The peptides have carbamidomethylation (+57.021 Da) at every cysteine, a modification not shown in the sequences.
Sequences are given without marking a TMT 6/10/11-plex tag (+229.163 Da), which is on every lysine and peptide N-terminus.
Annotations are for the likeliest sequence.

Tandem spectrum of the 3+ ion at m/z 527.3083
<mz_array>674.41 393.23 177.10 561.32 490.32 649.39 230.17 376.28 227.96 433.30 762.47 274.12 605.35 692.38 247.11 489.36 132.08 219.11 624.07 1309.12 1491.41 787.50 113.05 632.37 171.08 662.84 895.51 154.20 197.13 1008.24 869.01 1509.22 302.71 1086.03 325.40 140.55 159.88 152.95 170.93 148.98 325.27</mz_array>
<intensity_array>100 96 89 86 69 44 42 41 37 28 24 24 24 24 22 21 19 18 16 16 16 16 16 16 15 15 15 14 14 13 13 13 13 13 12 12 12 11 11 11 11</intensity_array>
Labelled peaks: 674.41 (b4), 393.23 (b1), 561.32 (b3), 490.32 (y3), 230.17 (whole tag), 376.28 (y1), 433.30 (y2), 605.35 (y4), 692.38 (y5), 787.50 (b5)
What it could be:
1. YPALLTSDGGK: confident
Modified residues: only the fixed ones
Monoisotopic mass: 1578.9023 Da
Explained intensity: 47%
Backbone bonds with an ion: 9 of 10
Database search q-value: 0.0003
Neutral mass: 1578.903 Da
Order taken from the database: P2-A3

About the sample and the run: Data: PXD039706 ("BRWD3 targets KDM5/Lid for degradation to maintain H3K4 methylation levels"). Origin (species): Drosophila melanogaster. Recorded for this sample: material: embryos; time: 18-24 h after egg laying; extract: anti-HA immunoprecipitation; mixed conditions: BRWD3-HA IP and Oregon-R control IP, 3 replicates each. Protein digestion was performed with trypsin. Data were collected with HCD fragmentation on Orbitrap Fusion.